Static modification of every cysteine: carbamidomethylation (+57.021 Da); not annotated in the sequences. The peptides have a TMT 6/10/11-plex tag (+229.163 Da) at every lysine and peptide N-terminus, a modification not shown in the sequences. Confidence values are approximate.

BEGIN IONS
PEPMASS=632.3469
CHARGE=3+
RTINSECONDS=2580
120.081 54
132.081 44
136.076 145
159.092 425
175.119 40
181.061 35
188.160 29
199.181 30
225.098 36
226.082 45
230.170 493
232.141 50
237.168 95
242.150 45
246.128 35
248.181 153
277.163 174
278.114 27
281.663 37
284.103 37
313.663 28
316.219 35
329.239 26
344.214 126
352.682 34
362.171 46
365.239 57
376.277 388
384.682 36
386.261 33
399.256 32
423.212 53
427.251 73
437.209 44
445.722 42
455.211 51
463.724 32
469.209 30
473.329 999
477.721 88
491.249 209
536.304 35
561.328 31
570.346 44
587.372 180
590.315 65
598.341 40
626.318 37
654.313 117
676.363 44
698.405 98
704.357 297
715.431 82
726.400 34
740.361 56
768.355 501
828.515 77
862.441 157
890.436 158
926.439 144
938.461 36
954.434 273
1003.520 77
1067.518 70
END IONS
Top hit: NM(ox)YNWLLQNPK (99%)
Modifications: oxidation on M2
Mass error: +0.6 ppm
Share of listed intensity explained: 75%
Cleavages seen: 10 of 10
Protein: Auxilin (Dnajc6, A0A8I6AMT9)
Location: 202-212
Observed mass: 1894.019 Da
Stretches of unproven order: none
Peak annotations: 136.08 is immonium Y, 159.09 is immonium W, 230.17 is cleaved tag, 237.17 is y2 2+, 242.15 is int LQ, 278.11 is int YN, 316.22 is a1, 344.21 is b1, 376.28 is y1, 427.25 is b2-CH4SO, 473.33 is y2, 491.25 is b2, 570.35 is y3-NH3, 587.37 is y3, 590.32 is b3-CH4SO, 626.32 is a3, 654.31 is b3, 698.41 is y4-NH3, 704.36 is b4-CH4SO, 715.43 is y4, 740.36 is a4, 768.36 is b4, 828.52 is y5, 890.44 is b5-CH4SO, 926.44 is a5, 954.43 is b5, 1003.52 is b6-CH4SO, 1067.52 is b6

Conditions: In terms of species, the sample is from Rattus norvegicus. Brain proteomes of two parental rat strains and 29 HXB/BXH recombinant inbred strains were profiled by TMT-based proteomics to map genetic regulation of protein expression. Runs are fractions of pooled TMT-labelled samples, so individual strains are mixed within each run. Conditions of this sample: material: whole brain. Peptides were generated by digestion with trypsin. MS/MS on Orbitrap Fusion, fragmentation by HCD.